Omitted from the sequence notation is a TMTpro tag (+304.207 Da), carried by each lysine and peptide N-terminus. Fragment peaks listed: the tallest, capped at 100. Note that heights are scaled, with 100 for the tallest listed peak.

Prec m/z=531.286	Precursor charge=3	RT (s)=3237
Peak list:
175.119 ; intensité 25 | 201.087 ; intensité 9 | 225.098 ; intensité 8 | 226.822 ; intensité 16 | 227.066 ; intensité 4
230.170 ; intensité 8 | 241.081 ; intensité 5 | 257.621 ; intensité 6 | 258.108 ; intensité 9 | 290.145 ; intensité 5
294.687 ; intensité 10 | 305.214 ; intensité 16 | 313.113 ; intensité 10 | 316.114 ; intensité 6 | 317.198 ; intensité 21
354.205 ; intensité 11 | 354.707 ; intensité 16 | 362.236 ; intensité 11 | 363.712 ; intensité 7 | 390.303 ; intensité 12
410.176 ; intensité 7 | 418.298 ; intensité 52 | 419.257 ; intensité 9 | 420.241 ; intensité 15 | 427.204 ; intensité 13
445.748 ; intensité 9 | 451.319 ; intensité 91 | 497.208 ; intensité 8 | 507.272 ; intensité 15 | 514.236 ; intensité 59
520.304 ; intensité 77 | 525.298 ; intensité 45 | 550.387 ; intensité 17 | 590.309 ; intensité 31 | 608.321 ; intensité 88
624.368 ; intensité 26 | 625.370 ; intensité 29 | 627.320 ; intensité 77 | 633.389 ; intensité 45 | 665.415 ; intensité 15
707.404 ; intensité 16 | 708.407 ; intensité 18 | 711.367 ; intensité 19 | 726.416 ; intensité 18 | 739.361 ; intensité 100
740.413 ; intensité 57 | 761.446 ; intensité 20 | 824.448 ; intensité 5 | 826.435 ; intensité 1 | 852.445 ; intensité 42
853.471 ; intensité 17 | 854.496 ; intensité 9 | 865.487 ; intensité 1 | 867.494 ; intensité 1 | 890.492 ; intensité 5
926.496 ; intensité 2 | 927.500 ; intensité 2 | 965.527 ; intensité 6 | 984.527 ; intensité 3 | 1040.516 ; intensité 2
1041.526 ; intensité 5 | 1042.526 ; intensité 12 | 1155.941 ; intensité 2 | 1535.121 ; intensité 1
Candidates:
- DSTMIIISHDR [99%]
Modifications: only the fixed ones | Molecular formula: C61[13C]7H115N17[15N]2O22S | Backbone bonds with an ion: 10 of 10
What each peak is: 175.119 is y1 | 290.145 is y2 | 427.204 is y3 | 514.236 is y4 | 257.621 is y4^2 | 627.320 is y5 | 984.527 is y8 | 420.241 is b1 | 507.272 is b2 | 608.321 is b3 | 739.361 is b4 | 852.445 is b5 | 965.527 is b6 | 410.176 is y3-NH3 | 497.208 is y4-NH3 | 590.309 is b3-H2O | 711.367 is a4 | 824.448 is a5 | 225.098 is internal SH | 305.214 is tag ion
Likely co-fragmented peptide: GYVTAEDVK, 3+, precursor 530.64. Ions: 451.319 is y1 | 525.298 is b2 | 550.387 is y2 | 624.368 is b3 | 665.415 is y3 | 865.487 is y5 | 1040.516 is b7

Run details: The protease here was trypsin. The data come from Orbitrap Fusion Lumos.